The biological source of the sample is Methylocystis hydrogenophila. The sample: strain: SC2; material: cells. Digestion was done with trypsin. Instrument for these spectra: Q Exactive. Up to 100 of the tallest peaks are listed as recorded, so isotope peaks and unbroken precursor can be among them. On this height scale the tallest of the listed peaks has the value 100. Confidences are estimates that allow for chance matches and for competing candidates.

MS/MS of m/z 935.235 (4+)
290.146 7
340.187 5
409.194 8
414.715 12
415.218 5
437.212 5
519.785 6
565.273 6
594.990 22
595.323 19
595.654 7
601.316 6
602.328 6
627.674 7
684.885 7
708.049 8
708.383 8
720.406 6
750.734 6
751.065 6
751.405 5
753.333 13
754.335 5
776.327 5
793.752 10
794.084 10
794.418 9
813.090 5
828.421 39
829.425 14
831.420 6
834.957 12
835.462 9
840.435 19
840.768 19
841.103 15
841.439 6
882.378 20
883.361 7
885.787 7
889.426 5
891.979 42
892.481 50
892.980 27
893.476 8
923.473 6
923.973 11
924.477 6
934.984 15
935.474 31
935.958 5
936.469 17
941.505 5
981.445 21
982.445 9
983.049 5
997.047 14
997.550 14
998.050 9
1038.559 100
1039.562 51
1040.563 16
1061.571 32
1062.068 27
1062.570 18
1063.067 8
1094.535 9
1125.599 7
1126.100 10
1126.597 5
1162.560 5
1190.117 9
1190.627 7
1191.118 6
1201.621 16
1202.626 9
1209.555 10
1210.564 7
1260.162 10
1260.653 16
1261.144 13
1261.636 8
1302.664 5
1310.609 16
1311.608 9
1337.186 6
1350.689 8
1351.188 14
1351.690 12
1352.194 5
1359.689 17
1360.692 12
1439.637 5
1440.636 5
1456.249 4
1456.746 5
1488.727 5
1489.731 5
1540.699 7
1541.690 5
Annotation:
290.146: y2
602.328: y5
828.421: y7
414.715: y7++
941.505: y8
1038.559: y9
519.785: y9++
1201.621: y10
601.316: y10++
1302.664: y11
1359.689: y12
1488.727: y13
409.194: b3
684.885: b11++
720.406: b12++
834.957: b14++
891.979: b15++
594.990: b15+++
997.047: b17++
1061.571: b18++
708.049: b18+++
1125.599: b19++
750.734: b19+++
1190.117: b20++
793.752: b20+++
1350.689: b23++
340.187: int PLE
415.218: y7++ isotope
595.323: b15+++ isotope
595.654: b15+++ 2nd isotope
708.383: b18+++ isotope
751.065: b19+++ isotope
751.405: b19+++ 2nd isotope
794.084: b20+++ isotope
794.418: b20+++ 2nd isotope
829.425: y7 isotope
835.462: b14++ isotope
892.481: b15++ isotope
892.980: b15++ 2nd isotope
893.476: b15++ 3rd isotope
997.550: b17++ isotope
998.050: b17++ 2nd isotope
1039.562: y9 isotope
1040.563: y9 2nd isotope
1062.068: b18++ isotope
1062.570: b18++ 2nd isotope
1063.067: b18++ 3rd isotope
1126.100: b19++ isotope
1126.597: b19++ 2nd isotope
1190.627: b20++ isotope
1202.626: y10 isotope
1351.188: b23++ isotope
1351.690: b23++ 2nd isotope
1352.194: b23++ 3rd isotope
1360.692: y12 isotope
1489.731: y13 isotope
Candidate: RHDLPRPFHVLATQNPLEQEGTYPLPEAQLDR
Probability: 99%
Next best: none in contention
Modified residues: none; Elemental formula: C166H257N49O50; Theoretical neutral mass: 3736.9074 Da; Explained intensity: 66%; Order taken from the database: R1-D3, L4-L11, T13-Q14, P16-L17, P26-E27, A28-L30, D31-R32